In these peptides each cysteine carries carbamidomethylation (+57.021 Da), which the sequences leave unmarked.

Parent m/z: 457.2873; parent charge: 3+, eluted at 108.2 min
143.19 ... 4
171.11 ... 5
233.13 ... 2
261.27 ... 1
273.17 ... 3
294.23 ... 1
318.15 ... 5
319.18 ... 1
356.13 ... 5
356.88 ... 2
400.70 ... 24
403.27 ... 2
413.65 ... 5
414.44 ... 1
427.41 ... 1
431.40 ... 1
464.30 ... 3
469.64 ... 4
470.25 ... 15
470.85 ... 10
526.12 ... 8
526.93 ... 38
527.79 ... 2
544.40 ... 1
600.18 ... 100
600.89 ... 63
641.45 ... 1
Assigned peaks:
- y2 +LR(+6), 294.23
- y4 +GI, 464.30
- y6²⁺ +DK(+4), 356.13
- y7²⁺ +D, 413.65
- y8²⁺ +I, 470.25
- y9²⁺ +I, 526.93
- y10²⁺ +F, 600.18
- y10³⁺, 400.70
- b2 +GL, 171.11
- b3 +F, 318.15
- b5 +II, 544.40
- a2, 143.19
Assignment: GLFIIDDK(+4)GILR(+6)
Confidence: confident
Modifications: a SILAC label on K8 and a heavy SILAC label on R12
Elemental formula: C57[13C]6H102[2H]4N16O17
Mass error: +1.9 ppm
Matched intensity: 66%
Cleavages seen: 7 of 11
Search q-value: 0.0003
Neutral mass: 1368.840 Da
Stretches of unproven order: G1-L2, D7-K8, G9-I10, L11-R12

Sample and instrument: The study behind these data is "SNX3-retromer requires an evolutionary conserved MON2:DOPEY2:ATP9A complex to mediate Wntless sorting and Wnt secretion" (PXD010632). Biological source: Homo sapiens. Experimental condition: strain: RPE-1; material: cell lysate; extract: GFP nanotrap immunoprecipitation; silac channels: GFP (light), GFP-SNX3 (medium), GFP-SNX12 (heavy). Enzymatic digestion was performed using trypsin. These are CID spectra acquired on LTQ Orbitrap Velos. The fragment scans are low resolution (about ±0.5 m/z).